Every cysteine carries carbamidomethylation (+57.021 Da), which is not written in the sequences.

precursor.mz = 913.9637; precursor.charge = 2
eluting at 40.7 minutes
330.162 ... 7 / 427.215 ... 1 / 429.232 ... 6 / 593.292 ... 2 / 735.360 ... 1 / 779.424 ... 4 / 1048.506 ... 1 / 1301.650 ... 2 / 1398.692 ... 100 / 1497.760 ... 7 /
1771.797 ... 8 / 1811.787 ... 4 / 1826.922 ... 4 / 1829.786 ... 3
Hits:
- SEIVPPGVGAGGAAATGGSGSK [probable]
Molecular formula: C76H127N23O29
Observed mass: 1825.913 Da
Residues whose order the peaks leave open: S1-I3, P6-V8, G9-A13, T16-K22
Peak labels: 593.292 y7, 735.360 y9, 1048.506 y14, 1301.650 y17, 1398.692 y18, 1497.760 y19, 330.162 b3, 429.232 b4, 779.424 b8, 1826.922 precursor

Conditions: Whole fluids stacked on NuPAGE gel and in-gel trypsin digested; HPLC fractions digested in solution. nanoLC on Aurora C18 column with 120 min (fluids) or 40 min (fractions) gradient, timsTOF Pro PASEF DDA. The digestion used trypsin. Recorded on timsTOF Pro.